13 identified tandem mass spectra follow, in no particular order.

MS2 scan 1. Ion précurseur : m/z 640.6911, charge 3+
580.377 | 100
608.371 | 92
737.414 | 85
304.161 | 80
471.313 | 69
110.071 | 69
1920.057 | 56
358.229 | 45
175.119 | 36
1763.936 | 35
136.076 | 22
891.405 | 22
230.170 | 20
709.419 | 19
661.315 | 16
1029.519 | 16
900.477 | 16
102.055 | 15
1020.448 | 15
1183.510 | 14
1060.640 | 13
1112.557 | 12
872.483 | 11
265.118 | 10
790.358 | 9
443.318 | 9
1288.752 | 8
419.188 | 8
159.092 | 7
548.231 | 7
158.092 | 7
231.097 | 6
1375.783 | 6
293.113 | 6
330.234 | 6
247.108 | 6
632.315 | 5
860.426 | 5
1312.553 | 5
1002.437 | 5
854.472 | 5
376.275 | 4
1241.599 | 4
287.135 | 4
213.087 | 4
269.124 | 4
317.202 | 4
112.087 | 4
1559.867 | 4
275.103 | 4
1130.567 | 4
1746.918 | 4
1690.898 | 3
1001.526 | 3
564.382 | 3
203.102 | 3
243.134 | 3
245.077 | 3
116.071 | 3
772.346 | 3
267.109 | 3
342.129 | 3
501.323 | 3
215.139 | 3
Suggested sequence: (tmt)-SLASK(tmt)DVESPSWR
Confidence: 0.90
Molecular formula: C79[13C]8H140N20[15N]2O26 | Theoretical neutral mass: 1919.0518 Da | Error: -0.2 ppm | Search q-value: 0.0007 | Protein: Unconventional myosin-Ic (MYO1C, O00159) | Measured neutral mass: 1919.051 Da
Peak identities:
175.12  y1
632.32  y5
860.43  y7
317.20  b1
501.32  b3
1060.64  b6
1288.75  b8
1375.78  b9
1559.87  b11
158.09  y1-NH3
1920.06  p
102.06  Imm-E
112.09  Imm-R-NH3
159.09  Imm-W
230.17  tag ion

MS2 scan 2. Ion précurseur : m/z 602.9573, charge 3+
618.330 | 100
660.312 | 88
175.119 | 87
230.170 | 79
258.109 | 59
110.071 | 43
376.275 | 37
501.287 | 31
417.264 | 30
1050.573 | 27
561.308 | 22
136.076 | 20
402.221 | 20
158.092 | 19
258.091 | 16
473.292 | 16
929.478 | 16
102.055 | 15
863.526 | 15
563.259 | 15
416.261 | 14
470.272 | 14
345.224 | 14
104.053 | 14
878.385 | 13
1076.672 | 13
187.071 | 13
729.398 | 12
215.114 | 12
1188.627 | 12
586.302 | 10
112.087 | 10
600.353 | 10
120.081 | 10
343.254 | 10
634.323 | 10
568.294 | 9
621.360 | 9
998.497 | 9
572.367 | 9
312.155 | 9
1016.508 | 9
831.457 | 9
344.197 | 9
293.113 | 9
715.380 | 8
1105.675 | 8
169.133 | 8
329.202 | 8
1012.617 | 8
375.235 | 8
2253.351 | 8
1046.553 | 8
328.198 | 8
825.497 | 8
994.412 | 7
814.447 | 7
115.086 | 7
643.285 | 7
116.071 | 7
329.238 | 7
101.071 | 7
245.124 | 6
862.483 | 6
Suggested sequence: (tmt)-TTEGPVDSMPC(cam)LDR
Confidence: 0.99
Molecular formula: C71[13C]4H124N19[15N]O27S2 | Theoretical neutral mass: 1805.8491 Da | Error: +0.6 ppm | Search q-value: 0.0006 | Protein: Transforming acidic coiled-coil-containing protein 2 (TACC2, O95359) | Measured neutral mass: 1805.850 Da
Peak identities:
175.12  y1
563.26  y4
660.31  y5
878.39  y7
561.31  b3
618.33  b4
715.38  b5
814.45  b6
929.48  b7
1016.51  b8
158.09  y1-NH3
643.29  y5-NH3
998.50  b8-H2O
312.16  internal PVD
102.06  Imm-E
104.05  Imm-M
112.09  Imm-R-NH3
230.17  tag ion

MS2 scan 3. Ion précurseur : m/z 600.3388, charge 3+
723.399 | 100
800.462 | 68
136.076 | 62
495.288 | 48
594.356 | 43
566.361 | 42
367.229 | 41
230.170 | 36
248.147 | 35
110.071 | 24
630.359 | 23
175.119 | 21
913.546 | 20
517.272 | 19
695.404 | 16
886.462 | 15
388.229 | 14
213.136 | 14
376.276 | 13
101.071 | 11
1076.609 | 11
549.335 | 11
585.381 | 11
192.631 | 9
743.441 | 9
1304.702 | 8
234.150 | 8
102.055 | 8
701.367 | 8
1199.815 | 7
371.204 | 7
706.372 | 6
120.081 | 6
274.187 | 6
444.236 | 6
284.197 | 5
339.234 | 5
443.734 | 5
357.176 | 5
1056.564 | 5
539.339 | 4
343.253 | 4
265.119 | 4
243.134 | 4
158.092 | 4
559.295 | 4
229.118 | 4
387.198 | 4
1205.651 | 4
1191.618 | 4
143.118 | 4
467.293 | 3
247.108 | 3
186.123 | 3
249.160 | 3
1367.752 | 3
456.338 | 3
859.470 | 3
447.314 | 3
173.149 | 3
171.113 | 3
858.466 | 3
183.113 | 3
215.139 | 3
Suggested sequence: (tmt)-HQVEYLGLLENVR
Confidence: 0.99
Molecular formula: C78[13C]4H132N21[15N]O23 | Theoretical neutral mass: 1797.9940 Da | Error: +0.3 ppm | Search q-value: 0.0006 | Protein: Unconventional myosin-Id (MYO1D, O94832) | Measured neutral mass: 1797.995 Da
Peak identities:
175.12  y1
274.19  y2
388.23  y3
517.27  y4
630.36  y5
743.44  y6
800.46  y7
913.55  y8
1076.61  y9
1205.65  y10
367.23  b1
495.29  b2
248.15  b2^2+
594.36  b3
723.40  b4
886.46  b5
443.73  b5^2+
1056.56  b7
158.09  y1-NH3
371.20  y3-NH3
706.37  b4-NH3
339.23  a1
467.29  a2
566.36  a3
695.40  a4
858.47  a5
143.12  internal LG-CO
171.11  internal LG
215.14  internal LE-CO
229.12  internal VE
243.13  internal LE
284.20  internal LGL
357.18  internal QVE
101.07  Imm-Q
102.06  Imm-E
110.07  Imm-H
136.08  Imm-Y
230.17  tag ion
444.24  b5^2+ isotope
859.47  a5 isotope

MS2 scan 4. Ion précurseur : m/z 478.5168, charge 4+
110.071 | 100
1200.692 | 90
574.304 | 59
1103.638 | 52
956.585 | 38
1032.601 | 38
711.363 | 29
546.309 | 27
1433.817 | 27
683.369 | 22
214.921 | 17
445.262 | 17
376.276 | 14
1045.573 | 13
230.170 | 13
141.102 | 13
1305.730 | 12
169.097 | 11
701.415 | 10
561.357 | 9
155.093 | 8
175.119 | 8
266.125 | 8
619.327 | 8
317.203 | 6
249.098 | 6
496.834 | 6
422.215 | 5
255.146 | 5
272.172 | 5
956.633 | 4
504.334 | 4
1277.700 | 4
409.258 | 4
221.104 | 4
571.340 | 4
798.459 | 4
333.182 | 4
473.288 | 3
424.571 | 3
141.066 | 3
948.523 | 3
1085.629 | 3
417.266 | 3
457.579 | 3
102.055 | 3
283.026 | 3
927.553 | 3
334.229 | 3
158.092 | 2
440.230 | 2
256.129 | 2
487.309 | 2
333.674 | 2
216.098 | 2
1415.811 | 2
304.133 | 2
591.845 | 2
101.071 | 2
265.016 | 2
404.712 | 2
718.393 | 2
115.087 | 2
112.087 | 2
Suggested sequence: (tmt)-SQEHPASQTSK(tmt)PR
Confidence: 0.99
Molecular formula: C75[13C]8H137N23[15N]2O26 | Theoretical neutral mass: 1910.0376 Da | Error: +0.3 ppm | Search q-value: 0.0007 | Protein: GATOR1 complex protein NPRL3 (NPRL3, Q12980) | Measured neutral mass: 1910.038 Da
Peak identities:
175.12  y1
272.17  y2
409.26  y5^2+
473.29  y6^2+
1032.60  y7
1103.64  y8
1200.69  y9
317.20  b1
445.26  b2
574.30  b3
711.36  b4
404.71  b5^2+
440.23  b6^2+
158.09  y1-NH3
255.15  y2-NH3
927.55  y6-H2O
1085.63  y8-H2O
591.85  y9-H2O^2+
417.27  a2
546.31  a3
683.37  a4
141.10  internal PA-CO
169.10  internal PA
216.10  internal SQ
256.13  internal PAS
101.07  Imm-Q
102.06  Imm-E
110.07  Imm-H
112.09  Imm-R-NH3
230.17  tag ion

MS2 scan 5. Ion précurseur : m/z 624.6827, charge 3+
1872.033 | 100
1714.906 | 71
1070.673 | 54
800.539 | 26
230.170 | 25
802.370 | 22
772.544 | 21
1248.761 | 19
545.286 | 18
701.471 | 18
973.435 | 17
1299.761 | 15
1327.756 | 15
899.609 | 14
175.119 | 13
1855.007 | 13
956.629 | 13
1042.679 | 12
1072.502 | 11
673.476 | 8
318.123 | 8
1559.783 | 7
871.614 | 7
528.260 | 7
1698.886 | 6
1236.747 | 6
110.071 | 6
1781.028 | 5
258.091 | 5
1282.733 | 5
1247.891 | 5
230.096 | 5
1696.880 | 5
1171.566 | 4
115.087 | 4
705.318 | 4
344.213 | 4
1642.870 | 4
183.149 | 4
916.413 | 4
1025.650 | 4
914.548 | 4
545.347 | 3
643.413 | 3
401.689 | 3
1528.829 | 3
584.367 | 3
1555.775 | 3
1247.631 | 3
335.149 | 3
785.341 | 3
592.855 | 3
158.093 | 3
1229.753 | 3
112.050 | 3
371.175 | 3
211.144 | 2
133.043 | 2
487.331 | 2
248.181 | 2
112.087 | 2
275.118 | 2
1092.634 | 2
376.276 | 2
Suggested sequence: (tmt)-NK(tmt)VVGNPC(cam)PIC(cam)R
Confidence: 0.99
Molecular formula: C74[13C]8H140N22[15N]2O21S2 | Theoretical neutral mass: 1871.0275 Da | Error: -0.7 ppm | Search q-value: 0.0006 | Protein: Small ribosomal subunit protein mS40 (MRPS18B, Q9Y676) | Measured neutral mass: 1871.026 Da
Peak identities:
175.12  y1
335.15  y2
545.29  y4
705.32  y5
802.37  y6
401.69  y6^2+
916.41  y7
973.44  y8
1072.50  y9
1171.57  y10
1528.83  y11
344.21  b1
701.47  b2
800.54  b3
899.61  b4
956.63  b5
1070.67  b6
584.37  b7^2+
1327.76  b8
158.09  y1-NH3
318.12  y2-NH3
528.26  y4-NH3
785.34  y6-NH3
673.48  a2
772.54  a3
871.61  a4
1042.68  a6
1299.76  a8
1872.03  p
183.15  internal PI-CO
211.14  internal PI
230.10  internal PC(cam)-CO
258.09  internal PC(cam)
371.18  internal C(cam)PI
112.09  Imm-R-NH3
133.04  Imm-C(cam)
230.17  tag ion

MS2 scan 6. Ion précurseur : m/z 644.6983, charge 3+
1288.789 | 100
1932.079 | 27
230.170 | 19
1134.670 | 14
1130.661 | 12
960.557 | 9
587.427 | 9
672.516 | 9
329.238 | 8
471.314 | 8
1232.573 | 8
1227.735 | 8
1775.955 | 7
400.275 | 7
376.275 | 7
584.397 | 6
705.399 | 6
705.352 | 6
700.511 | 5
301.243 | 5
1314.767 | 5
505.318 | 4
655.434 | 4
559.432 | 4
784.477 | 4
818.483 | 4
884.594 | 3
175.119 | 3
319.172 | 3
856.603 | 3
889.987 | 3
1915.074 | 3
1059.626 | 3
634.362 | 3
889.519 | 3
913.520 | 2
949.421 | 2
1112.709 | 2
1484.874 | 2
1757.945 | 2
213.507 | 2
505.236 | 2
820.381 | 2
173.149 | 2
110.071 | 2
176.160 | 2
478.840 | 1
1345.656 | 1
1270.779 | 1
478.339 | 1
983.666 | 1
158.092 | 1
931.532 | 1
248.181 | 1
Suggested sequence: (tmt)-K(tmt)IPSVEDSLGEGSR
Confidence: 0.99
Molecular formula: C77[13C]8H144N20[15N]2O28 | Theoretical neutral mass: 1931.0730 Da | Error: +0.1 ppm | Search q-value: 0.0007 | Protein: 182 kDa tankyrase-1-binding protein (TNKS1BP1, Q9C0C2) | Measured neutral mass: 1931.073 Da
Peak identities:
175.12  y1
319.17  y3
505.24  y5
705.35  y7
820.38  y8
949.42  y9
1232.57  y12
1345.66  y13
587.43  b1
700.51  b2
884.59  b4
983.67  b5
1112.71  b6
1227.74  b7
1314.77  b8
1484.87  b10
158.09  y1-NH3
559.43  a1
672.52  a2
856.60  a4
1932.08  p
230.17  tag ion

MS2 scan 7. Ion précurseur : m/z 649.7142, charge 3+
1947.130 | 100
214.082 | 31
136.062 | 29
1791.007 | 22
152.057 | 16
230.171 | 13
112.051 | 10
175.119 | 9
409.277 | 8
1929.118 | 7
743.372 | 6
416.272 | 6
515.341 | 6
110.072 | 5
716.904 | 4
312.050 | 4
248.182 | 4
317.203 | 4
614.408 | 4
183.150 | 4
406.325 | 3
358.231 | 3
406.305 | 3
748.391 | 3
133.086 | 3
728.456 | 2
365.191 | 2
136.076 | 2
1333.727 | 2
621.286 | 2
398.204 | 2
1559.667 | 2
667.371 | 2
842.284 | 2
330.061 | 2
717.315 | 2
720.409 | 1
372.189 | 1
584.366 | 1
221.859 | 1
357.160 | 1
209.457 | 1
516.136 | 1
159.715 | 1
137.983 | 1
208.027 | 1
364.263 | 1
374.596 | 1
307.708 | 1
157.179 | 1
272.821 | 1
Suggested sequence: (tmt)-SVVVGGASEDK(tmt)VSVR
Confidence: 0.90
Molecular formula: C78[13C]8H149N21[15N]2O27 | Theoretical neutral mass: 1946.1202 Da | Error: +0.3 ppm | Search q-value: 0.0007 | Protein: Cadherin EGF LAG seven-pass G-type receptor 1 (CELSR1, Q9NYQ6) | Measured neutral mass: 1946.121 Da
Peak identities:
175.12  y1
409.28  y5^2+
1333.73  y11
667.37  y11^2+
716.90  y12^2+
317.20  b1
416.27  b2
515.34  b3
614.41  b4
728.46  b6
1947.13  p
230.17  tag ion

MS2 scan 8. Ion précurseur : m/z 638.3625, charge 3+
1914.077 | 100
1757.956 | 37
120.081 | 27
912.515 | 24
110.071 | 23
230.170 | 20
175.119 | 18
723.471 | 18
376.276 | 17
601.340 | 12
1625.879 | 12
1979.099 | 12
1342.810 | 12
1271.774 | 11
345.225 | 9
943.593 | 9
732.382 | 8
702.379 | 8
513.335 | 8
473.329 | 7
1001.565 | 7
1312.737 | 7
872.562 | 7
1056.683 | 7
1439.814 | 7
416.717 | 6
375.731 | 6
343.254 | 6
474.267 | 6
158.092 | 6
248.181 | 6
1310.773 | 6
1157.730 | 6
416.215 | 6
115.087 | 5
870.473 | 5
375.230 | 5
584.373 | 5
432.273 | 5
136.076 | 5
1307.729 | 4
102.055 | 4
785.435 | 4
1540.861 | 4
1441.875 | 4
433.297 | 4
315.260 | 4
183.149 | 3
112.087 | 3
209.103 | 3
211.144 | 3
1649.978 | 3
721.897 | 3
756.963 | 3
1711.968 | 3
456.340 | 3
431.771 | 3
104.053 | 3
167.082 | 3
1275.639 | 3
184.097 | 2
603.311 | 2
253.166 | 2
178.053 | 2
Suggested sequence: (tmt)-LEEMLRPLVEEGLR
Confidence: 0.99
Molecular formula: C81[13C]4H146N21[15N]O25S | Theoretical neutral mass: 1912.0655 Da | Error: +0.1 ppm | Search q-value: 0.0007 | Protein: Delta-aminolevulinic acid dehydratase (ALAD, P13716) | Measured neutral mass: 1912.066 Da
Peak identities:
175.12  y1
345.23  y3
474.27  y4
603.31  y5
702.38  y6
912.52  y8
1312.74  y11
343.25  b1
601.34  b3
732.38  b4
1001.57  b6
1310.77  b9
1439.81  b10
1625.88  b12
158.09  y1-NH3
315.26  a1
102.06  Imm-E
104.05  Imm-M
112.09  Imm-R-NH3
230.17  tag ion

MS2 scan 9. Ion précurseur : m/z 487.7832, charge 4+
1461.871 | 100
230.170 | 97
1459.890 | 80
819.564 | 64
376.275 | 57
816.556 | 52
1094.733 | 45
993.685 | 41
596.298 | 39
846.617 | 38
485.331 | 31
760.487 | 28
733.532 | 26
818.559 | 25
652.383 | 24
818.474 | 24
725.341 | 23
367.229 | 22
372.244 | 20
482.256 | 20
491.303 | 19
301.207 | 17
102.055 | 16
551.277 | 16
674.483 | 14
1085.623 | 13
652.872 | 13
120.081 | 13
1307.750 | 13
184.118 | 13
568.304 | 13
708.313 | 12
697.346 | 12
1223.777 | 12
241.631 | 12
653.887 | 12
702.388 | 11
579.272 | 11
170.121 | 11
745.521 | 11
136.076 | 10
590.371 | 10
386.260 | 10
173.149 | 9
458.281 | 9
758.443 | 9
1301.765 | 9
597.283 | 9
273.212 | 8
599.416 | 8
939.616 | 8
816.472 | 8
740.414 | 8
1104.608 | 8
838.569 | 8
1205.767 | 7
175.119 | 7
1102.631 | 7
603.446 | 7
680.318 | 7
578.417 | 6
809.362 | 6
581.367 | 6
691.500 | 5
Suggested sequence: (tmt)-HDDYLVM(ox)LK(tmt)AIR
Confidence: 0.90
Molecular formula: C82[13C]8H148N20[15N]2O23S | Theoretical neutral mass: 1947.1017 Da | Error: +1.0 ppm | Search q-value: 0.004 | Protein: RNA transcription, translation and transport factor protein (RTRAF, Q9Y224) | Measured neutral mass: 1947.104 Da
Peak identities:
175.12  y1
367.23  b1
184.12  b1^2+
482.26  b2
241.63  b2^2+
597.28  b3
579.27  b3-H2O
136.08  Imm-Y
230.17  tag ion

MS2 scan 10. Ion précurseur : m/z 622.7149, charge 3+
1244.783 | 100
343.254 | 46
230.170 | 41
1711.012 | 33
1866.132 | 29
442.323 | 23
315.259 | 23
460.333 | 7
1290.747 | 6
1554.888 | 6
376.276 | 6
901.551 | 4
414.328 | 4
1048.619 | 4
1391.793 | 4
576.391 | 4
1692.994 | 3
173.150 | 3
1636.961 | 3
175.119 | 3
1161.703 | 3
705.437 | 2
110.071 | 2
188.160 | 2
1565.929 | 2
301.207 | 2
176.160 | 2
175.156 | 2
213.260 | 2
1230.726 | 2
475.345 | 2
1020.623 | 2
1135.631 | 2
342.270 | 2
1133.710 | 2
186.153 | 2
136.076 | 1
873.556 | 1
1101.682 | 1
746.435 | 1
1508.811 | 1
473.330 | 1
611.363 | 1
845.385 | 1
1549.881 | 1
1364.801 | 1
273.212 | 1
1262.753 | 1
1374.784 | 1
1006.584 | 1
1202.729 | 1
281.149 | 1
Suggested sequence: (tmt)-AGGK(tmt)EFLETVK(tmt)
Confidence: 0.90
Molecular formula: C77[13C]12H147N16[15N]3O23 | Theoretical neutral mass: 1865.1231 Da | Error: -0.1 ppm | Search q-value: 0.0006 | Protein: Core histone macro-H2A.2 (MACROH2A2, Q9P0M6) | Measured neutral mass: 1865.123 Da
Peak identities:
376.28  y1
475.35  y2
576.39  y3
705.44  y4
1565.93  y10
301.21  b1
901.55  b5
1048.62  b6
1161.70  b7
1290.75  b8
1391.79  b9
273.21  a1
873.56  a5
1020.62  a6
1133.71  a7
1262.75  a8
1866.13  p
230.17  tag ion

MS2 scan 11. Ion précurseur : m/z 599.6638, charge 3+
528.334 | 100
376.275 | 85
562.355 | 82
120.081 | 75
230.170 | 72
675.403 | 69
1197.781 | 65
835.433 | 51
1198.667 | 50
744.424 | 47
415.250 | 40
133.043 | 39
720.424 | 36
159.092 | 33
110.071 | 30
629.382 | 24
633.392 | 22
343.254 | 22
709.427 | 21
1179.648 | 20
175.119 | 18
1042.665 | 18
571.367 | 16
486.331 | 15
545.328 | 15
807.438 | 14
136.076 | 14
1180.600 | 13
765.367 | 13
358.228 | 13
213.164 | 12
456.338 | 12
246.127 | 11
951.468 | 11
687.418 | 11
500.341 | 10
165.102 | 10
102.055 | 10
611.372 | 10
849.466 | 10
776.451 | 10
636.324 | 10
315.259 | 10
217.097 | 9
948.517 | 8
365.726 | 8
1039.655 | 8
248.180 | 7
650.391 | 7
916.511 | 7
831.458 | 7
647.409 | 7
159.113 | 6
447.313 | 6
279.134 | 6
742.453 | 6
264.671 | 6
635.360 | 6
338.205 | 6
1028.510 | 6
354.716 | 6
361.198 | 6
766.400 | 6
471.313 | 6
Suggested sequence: (tmt)-NALFC(cam)LESAWK(tmt)
Confidence: 0.99
Molecular formula: C77[13C]8H131N17[15N]2O21S | Theoretical neutral mass: 1795.9697 Da | Error: -0.1 ppm | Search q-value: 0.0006 | Protein: Alpha-2-macroglobulin (A2M, P01023) | Measured neutral mass: 1795.970 Da
Peak identities:
376.28  y1
562.36  y2
633.39  y3
720.42  y4
849.47  y5
415.25  b2
528.33  b3
675.40  b4
835.43  b5
948.52  b6
545.33  y2-NH3
831.46  y5-H2O
500.34  a3
647.41  a4
807.44  a5
102.06  Imm-E
120.08  Imm-F
133.04  Imm-C(cam)
159.09  Imm-W
230.17  tag ion

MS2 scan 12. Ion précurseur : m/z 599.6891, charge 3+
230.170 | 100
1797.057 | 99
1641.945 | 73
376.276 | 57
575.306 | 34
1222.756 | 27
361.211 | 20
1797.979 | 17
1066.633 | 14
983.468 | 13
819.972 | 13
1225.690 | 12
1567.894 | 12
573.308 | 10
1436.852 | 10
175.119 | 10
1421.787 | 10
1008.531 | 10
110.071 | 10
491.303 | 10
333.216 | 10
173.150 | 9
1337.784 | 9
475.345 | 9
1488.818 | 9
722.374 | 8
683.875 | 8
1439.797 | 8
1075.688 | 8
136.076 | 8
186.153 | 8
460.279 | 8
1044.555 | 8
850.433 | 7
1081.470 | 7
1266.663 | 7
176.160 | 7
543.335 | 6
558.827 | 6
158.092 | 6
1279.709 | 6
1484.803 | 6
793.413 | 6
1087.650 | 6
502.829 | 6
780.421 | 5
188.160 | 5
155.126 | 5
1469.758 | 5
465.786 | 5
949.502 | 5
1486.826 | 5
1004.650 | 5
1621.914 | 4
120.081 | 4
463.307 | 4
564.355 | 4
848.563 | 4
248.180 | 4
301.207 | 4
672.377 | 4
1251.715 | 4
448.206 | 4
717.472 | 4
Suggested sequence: (tmt)-MVDFAGVK(tmt)DK(tmt)
Confidence: 0.99
Molecular formula: C73[13C]12H140N15[15N]3O21S | Theoretical neutral mass: 1796.0475 Da | Error: -1.1 ppm | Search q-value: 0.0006 | Protein: Catechol O-methyltransferase (COMT, P21964) | Measured neutral mass: 1796.045 Da
Peak identities:
376.28  y1
491.30  y2
848.56  y3
1004.65  y5
502.83  y5^2+
1075.69  y6
1222.76  y7
1337.78  y8
1436.85  y9
361.21  b1
460.28  b2
575.31  b3
722.37  b4
793.41  b5
850.43  b6
949.50  b7
1421.79  b9
333.22  a1
1797.06  p
120.08  Imm-F
230.17  tag ion

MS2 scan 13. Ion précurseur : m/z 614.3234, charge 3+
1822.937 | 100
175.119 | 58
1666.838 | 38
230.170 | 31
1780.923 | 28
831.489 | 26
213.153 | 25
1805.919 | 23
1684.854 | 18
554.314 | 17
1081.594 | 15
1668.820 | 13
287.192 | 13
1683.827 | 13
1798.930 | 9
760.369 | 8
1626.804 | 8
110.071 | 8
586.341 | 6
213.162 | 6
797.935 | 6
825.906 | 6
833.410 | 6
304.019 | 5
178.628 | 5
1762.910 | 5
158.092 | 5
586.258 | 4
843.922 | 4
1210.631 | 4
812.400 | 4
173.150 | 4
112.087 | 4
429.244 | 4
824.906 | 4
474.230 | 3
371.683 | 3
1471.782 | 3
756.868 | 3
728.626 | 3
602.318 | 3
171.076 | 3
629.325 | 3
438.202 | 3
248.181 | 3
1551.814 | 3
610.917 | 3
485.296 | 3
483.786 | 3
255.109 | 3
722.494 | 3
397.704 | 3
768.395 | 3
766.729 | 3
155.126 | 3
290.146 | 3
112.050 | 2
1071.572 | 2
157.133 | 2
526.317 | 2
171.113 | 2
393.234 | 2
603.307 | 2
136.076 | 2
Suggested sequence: (tmt)-YK(tmt)SEDEANRDR
Confidence: 0.99
Molecular formula: C71[13C]8H127N21[15N]2O27 | Theoretical neutral mass: 1839.9481 Da | Error: +0.2 ppm | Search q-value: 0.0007 | Protein: Heat shock-related 70 kDa protein 2 (HSPA2, P54652) | Measured neutral mass: 1839.948 Da
Peak identities:
175.12  y1
290.15  y2
760.37  y6
438.20  y7^2+
393.23  b1
483.79  b4^2+
1081.59  b5
1210.63  b6
1551.81  b9
1666.84  b10
158.09  y1-NH3
371.68  y6-H2O^2+
722.49  a2
112.09  Imm-R-NH3
136.08  Imm-Y
230.17  tag ion

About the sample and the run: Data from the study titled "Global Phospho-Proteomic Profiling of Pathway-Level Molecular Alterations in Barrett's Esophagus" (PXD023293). Sampled organism(s): Homo sapiens. Digestion was done with trypsin. What were the spectra measured on? Q Exactive HF-X. Fragment peaks have been charge-reduced to 1+ wherever their charge could be determined.